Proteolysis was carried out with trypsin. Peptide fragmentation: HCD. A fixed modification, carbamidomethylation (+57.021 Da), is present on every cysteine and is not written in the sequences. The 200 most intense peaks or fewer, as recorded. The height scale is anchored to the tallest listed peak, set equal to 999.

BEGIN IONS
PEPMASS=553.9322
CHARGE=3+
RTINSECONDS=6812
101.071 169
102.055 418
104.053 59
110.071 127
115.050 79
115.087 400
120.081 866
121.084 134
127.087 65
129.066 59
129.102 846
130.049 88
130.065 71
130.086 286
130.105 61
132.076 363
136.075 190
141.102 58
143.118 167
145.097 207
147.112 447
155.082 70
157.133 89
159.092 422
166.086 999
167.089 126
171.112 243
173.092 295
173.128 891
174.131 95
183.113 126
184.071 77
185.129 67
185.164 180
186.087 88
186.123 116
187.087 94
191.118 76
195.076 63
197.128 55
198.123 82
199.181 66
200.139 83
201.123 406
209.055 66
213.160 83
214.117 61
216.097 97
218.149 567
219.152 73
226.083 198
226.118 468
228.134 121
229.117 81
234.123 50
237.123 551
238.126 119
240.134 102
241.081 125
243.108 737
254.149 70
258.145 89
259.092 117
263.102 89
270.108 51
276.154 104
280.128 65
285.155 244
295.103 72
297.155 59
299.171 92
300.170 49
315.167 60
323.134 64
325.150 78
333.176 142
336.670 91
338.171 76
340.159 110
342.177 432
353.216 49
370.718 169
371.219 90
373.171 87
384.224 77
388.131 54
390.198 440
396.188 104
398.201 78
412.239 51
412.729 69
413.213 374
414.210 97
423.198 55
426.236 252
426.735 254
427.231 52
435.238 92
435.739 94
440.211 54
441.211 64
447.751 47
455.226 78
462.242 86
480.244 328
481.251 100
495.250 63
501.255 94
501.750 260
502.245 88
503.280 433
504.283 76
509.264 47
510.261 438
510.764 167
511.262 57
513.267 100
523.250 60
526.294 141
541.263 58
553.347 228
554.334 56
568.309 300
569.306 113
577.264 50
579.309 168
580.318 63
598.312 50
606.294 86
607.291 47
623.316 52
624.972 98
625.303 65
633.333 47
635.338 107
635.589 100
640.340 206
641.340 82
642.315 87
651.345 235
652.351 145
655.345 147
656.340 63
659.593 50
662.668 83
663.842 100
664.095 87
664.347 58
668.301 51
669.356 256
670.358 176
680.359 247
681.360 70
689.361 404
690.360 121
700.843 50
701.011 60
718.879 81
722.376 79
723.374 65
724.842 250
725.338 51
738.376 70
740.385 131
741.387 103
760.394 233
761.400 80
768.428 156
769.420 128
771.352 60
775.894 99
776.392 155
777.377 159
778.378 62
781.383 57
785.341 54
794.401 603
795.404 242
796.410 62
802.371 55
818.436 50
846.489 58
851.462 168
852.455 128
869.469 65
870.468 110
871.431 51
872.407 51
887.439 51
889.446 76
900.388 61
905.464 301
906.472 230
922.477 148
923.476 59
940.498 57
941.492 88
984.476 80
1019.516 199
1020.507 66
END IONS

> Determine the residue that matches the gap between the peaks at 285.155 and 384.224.
The separation is 99.069, consistent with valine (V) at residue mass 99.068.

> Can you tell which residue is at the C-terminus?
Lysine (K)

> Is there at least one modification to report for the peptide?
No reportable modification.

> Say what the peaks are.
147.112,y1 +K
276.154,y2 +E
390.198,y3 +N
503.280,y4 +I
689.361,y5 +W
760.394,y6 +A
889.446,y7 +E
171.112,b2 +VA
285.155,b3 +N
384.224,b4 +V
513.267,b5 +E
771.352,b7 +EE
900.388,b8 +E
129.102,y1-18
130.086,y1-17
258.145,y2-18
373.171,y3-17
187.087,y3-17^2
336.670,y5-17^2
871.431,y7-18
872.407,y7-17
495.250,b5-18
143.118,a2
102.055,immonium E
159.092,immonium W
504.283,y4 M+1
690.360,y5 M+1
761.400,y6 M+1

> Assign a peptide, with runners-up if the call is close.
VANVEEEEAWINEK
ID confidence: very high, 99%

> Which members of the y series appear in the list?
y1, y2, y3, y4, y5, y6 and y7.

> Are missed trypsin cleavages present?
Missed cleavages: none.

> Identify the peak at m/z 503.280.
The ion y4 gives the peak at m/z 503.280; it corresponds to the last 4 residues (INEK), charge 1+.